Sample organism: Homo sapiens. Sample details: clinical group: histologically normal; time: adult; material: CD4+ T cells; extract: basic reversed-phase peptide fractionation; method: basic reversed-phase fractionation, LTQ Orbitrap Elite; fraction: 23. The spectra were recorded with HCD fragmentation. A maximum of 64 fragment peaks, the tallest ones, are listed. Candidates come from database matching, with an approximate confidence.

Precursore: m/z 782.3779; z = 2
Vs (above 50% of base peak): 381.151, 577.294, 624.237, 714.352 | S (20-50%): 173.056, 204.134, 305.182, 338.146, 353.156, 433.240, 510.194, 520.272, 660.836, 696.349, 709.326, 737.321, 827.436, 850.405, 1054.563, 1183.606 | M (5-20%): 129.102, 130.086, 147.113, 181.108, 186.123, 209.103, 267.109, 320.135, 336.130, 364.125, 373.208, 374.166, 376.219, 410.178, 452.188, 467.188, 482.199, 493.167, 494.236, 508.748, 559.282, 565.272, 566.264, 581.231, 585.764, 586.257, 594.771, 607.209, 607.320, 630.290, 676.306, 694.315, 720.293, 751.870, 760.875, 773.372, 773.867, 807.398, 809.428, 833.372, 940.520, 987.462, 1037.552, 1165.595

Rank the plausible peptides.
[Carbamyl]-EAHENIIHGSGATGK - very high

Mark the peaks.
129.102 y1-H2O+; 130.086 y1-NH3+; 147.113 y1+; 173.056 b1+; 181.108 int. AH-CO; 186.123 y2-H2O+; 204.134 y2+; 209.103 int. AH; 267.109 int. HE; 305.182 y3+; 320.135 int. AHE-H2O; 338.146 int. AHE; 353.156 a3+; 376.219 y4+; 381.151 b3+; 433.240 y5+; 452.188 int. AHEN; 482.199 a4+; 494.236 b8++; 510.194 b4+; 520.272 y6+; 559.282 y7-H2O+; 566.264 b10++; 577.294 y7+; 585.764 b11-H2O++; 586.257 b11-NH3++; 594.771 b11++; 607.209 b5-NH3+; 624.237 b5+; 630.290 b12++; 660.836 y13++; 696.349 y14++; 709.326 b14++; 714.352 y8+; 720.293 b6-NH3+; 737.321 b6+; 773.372 parent-H2O++; 773.867 parent-NH3++; 809.428 y9-H2O+; 827.436 y9+; 833.372 b7-NH3+; 850.405 b7+; 940.520 y10+; 987.462 b8+; 1054.563 y11+; 1165.595 y12-H2O+; 1183.606 y12+

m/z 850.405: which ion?
The peak at m/z 850.405 is b7+: the first 7 residues (EAHENII), charge 1+.

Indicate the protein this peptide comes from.
Quinone oxidoreductase (CRYZ, Q08257), residues 310 to 324.

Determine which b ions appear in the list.
b1, b3, b4, b5, b6, b7, b8, b10, b11, b12 and b14.